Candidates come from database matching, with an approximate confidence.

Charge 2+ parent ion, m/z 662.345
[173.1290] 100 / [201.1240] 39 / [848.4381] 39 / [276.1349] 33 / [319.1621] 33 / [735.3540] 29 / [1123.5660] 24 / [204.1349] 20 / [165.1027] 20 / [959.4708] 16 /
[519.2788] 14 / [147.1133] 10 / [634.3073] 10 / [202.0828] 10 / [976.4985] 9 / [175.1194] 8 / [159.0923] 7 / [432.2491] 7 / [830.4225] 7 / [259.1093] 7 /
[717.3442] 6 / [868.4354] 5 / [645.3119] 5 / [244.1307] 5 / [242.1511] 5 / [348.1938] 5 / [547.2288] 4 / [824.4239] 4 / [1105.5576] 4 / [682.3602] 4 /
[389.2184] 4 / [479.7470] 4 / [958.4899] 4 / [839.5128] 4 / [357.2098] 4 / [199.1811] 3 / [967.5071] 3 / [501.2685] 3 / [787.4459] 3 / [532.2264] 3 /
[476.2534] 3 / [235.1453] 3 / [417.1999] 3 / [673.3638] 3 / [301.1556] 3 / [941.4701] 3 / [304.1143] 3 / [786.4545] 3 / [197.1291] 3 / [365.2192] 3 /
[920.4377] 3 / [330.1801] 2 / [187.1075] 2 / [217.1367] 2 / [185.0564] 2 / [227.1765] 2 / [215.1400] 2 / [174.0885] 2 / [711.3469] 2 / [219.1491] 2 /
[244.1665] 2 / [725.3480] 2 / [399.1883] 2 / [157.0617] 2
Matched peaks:
147.1133,y1 +K
204.1349,y2 +G
319.1621,y3 +N(deam)
432.2491,y4 +L
519.2788,y5 +S
634.3073,y6 +D
735.3540,y7 +T
848.4381,y8 +L
976.4985,y9 +Q
1123.5660,y10 +F
201.1240,b2 +TV
348.1938,b3 +F
476.2534,b4 +Q
187.1075,y2-NH3
501.2685,y5-H2O
717.3442,y7-H2O
830.4225,y8-H2O
958.4899,y9-H2O
959.4708,y9-NH3
479.7470,y9-H2O^2
1105.5576,y10-H2O
330.1801,b3-H2O
673.3638,b6-NH3
173.1290,a2
197.1291,internal LT-H2O
215.1400,internal LT
242.1511,internal QL
276.1349,internal FQ
304.1143,internal TDS
389.2184,internal FQL
417.1999,internal LTDS
Matches:
#1 TVFQLTDSLN(deam)GK - 99%
PTMs: deamidation on N10 | Elemental formula: C58H94N14O21 | Theoretical neutral mass: 1322.6718 Da | Bond coverage: 10 of 11 | Organism: Bombyx mori | Order not fixed by the main ion series: T1-V2

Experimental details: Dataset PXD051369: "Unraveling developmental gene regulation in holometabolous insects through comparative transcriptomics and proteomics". Biological source: Bombyx mori. The protein sample was treated with trypsin for digestion. Note that the data were acquired on Orbitrap Exploris 480 with HCD fragmentation.